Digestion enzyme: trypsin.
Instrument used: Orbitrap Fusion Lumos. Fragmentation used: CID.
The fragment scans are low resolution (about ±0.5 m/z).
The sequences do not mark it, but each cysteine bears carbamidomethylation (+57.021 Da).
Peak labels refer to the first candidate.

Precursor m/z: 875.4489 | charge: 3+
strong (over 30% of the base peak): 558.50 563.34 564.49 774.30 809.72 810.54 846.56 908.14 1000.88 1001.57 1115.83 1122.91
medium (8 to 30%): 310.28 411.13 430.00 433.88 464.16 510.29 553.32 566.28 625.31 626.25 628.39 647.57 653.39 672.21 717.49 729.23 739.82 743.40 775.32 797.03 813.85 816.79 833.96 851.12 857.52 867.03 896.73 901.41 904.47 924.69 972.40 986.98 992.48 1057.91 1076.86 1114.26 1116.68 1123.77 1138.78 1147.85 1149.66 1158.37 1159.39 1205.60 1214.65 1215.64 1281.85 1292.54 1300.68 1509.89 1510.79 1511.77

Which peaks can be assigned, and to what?
563.34 is y4; 558.50 is y9++; 908.14 is y15++; 1122.91 is y19++; 1000.88 is y17++; 564.49 is y4 iso1; 310.28 is b3; 1509.89 is b14; 972.40 is y16++; 1510.79 is b14 iso1; 851.12 is y14++; 1158.37 is y20++; 625.31 is b6; 1214.65 is y21++; 1281.85 is b12; 510.29 is b5; 924.69 is b9; 729.23 is y12++

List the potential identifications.
PVLAEDGKNPFLLDSPRPDTTWR
Est. probability: 0.90
Next best: none in contention